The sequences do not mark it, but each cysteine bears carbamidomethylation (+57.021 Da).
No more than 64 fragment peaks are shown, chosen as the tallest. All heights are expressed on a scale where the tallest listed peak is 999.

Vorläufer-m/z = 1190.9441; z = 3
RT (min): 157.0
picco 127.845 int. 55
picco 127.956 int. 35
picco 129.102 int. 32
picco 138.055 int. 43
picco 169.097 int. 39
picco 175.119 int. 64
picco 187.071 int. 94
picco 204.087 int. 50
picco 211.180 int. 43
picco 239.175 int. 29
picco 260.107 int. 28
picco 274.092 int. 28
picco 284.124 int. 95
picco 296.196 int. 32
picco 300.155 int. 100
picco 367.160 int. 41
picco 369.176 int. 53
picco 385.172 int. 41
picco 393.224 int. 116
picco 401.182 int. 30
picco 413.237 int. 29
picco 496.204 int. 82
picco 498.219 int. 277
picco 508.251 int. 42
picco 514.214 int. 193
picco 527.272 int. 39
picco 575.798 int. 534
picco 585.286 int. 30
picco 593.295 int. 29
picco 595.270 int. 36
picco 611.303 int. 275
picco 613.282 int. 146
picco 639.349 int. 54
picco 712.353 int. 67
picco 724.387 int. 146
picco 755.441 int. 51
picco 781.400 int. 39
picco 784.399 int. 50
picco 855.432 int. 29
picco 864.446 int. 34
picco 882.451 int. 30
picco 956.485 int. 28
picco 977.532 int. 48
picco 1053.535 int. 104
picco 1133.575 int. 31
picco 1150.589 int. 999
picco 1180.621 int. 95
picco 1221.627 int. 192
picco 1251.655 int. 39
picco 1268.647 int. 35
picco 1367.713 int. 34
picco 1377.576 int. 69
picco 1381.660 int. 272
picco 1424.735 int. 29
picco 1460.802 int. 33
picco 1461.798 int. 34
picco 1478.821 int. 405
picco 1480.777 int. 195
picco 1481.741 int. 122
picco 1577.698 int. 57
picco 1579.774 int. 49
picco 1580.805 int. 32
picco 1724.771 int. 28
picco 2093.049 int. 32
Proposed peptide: [Gln->pyro-Glu]-QSLGELIGTLNAAKVPADTEVVCAPPTAYIDFAR, very high, 99%
PTMs: cyclisation to pyroglutamate on the N-terminus | Calculated monoisotopic mass: 3569.8076 Da | Error: +0.8 ppm | Bond coverage: 18 of 33 | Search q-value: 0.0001 | From protein: Triosephosphate isomerase (TPI1, P60174) | Position in protein: 20-53 | Protein's organism: Homo sapiens | Observed mass: 3569.810 Da
Fragment assignments:
  169.097 internal PA
  175.119 y1
  187.071 internal GE
  260.107 internal VC
  284.124 internal PAD
  300.155 internal LGE
  369.176 b4
  385.172 internal PADT
  393.224 y3
  413.237 internal LGEL
  498.219 b5
  508.251 y4
  514.214 internal PADTE
  527.272 y9++
  575.798 y10++
  593.295 b6-H2O
  611.303 b6
  613.282 internal PADTEV
  724.387 b7
  784.399 y6
  855.432 y7
  864.446 b9-H2O
  882.451 b9
  956.485 y8
  977.532 b10-H2O
  1053.535 y9
  1150.589 y10
  1180.621 b12
  1221.627 y11
  1251.655 b13
  1381.660 y12
  1460.802 b15-H2O
  1461.798 b15-NH3
  1478.821 b15
  1580.805 b31-H2O++

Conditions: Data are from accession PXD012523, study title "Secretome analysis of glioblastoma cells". Material from Homo sapiens was analysed. Experimental condition: strain: LN308 glioblastoma cell line; material: conditioned medium (secretome); medium: serum-free DMEM; extract: ethanol-precipitated proteins, tryptic digest. The protease used was trypsin. Setup: Q Exactive, HCD.